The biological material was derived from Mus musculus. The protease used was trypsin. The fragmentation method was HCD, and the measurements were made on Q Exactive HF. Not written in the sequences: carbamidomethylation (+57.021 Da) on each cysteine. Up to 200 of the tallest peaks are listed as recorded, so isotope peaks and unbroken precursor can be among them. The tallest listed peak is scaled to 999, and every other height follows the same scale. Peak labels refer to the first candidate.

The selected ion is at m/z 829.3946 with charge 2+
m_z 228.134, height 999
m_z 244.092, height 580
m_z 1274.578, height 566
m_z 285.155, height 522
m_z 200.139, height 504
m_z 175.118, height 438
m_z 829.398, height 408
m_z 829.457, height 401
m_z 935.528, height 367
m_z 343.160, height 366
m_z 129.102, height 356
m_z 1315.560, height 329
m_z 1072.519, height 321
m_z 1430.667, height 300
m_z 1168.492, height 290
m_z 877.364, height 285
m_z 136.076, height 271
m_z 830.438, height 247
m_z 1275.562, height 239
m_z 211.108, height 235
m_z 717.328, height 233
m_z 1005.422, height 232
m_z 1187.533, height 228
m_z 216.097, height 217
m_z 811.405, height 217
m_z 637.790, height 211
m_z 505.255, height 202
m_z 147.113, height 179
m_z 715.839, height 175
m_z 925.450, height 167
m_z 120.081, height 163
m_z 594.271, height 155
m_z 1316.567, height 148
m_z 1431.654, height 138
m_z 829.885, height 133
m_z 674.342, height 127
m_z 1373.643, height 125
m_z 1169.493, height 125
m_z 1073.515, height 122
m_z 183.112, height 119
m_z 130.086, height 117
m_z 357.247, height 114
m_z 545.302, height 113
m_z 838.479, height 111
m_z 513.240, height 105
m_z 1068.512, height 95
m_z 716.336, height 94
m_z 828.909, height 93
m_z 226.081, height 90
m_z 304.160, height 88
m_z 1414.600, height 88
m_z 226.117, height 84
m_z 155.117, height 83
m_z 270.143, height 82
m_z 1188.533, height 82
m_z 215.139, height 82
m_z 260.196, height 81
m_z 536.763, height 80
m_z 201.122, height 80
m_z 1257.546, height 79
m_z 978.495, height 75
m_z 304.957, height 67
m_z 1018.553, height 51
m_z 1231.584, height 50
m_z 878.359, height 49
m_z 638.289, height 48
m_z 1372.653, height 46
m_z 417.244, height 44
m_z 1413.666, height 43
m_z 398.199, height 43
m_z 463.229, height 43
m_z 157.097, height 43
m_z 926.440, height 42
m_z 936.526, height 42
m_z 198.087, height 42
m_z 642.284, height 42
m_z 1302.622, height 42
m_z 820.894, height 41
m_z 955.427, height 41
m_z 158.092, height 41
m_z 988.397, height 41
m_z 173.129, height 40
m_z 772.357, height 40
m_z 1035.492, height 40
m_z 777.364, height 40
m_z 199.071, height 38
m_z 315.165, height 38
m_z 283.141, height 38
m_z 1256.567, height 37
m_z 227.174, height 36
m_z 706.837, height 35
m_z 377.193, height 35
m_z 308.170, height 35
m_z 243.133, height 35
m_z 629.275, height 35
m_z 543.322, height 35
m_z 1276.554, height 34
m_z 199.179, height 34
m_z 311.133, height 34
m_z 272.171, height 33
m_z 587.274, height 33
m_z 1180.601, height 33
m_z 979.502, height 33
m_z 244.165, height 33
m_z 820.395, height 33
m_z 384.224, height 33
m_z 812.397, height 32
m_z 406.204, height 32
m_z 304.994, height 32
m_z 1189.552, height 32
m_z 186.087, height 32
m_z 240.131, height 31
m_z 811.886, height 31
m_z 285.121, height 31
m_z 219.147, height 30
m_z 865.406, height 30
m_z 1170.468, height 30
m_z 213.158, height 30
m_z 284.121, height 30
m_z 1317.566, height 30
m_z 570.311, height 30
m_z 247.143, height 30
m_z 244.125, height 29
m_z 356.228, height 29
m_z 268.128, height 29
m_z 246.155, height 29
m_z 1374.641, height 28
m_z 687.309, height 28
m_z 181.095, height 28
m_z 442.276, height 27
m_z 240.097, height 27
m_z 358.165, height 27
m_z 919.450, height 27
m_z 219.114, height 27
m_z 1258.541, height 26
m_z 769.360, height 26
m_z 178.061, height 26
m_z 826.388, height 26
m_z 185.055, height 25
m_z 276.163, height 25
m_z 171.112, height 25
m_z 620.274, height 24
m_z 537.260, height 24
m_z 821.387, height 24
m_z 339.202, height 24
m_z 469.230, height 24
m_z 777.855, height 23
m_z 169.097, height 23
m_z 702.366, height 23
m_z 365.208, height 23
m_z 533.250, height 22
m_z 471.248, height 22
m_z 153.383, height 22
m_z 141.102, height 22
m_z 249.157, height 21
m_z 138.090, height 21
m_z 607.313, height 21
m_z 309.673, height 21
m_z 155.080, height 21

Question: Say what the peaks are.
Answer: 175.12 (y1), 304.16 (y2), 417.24 (y3), 545.30 (y4), 674.34 (y5), 811.41 (y6), 925.45 (y7), 463.23 (y7++), 1072.52 (y8), 536.76 (y8++), 1187.53 (y9), 594.27 (y9++), 1274.58 (y10), 637.79 (y10++), 1373.64 (y11), 1430.67 (y12), 715.84 (y12++), 228.13 (b2), 285.16 (b3), 384.22 (b4), 471.25 (b5), 158.09 (y1-NH3), 1256.57 (y10-H2O), 1257.55 (y10-NH3), 629.28 (y10-NH3++), 706.84 (y12-H2O++), 211.11 (b2-NH3), 268.13 (b3-NH3), 200.14 (a2), 356.23 (a4), 820.40 (precursor-H2O++), 820.89 (precursor-NH3++), 829.40 (precursor++), 129.10 (int(GV-CO)), 157.10 (int(GV)), 171.11 (int(LG)), 215.14 (int(LE-CO)), 243.13 (int(LE)), 120.08 (imm. F), 537.26 (y8++ iso1), 638.29 (y10++ iso1), 716.34 (y12++ iso1), 1073.52 (y8 iso1), 1188.53 (y9 iso1), 1258.54 (y10-NH3 iso1), 1374.64 (y11 iso1)

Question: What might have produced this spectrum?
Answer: NLGVSN[Deamidated]FNHEQLER
Probability: 0.99

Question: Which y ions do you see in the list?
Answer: y1, y2, y3, y4, y5, y6, y7, y8, y9, y10, y11 and y12.

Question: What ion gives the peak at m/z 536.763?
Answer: Assignment for m/z 536.763: y8++, i.e. the last 8 residues (FNHEQLER), charge 2+.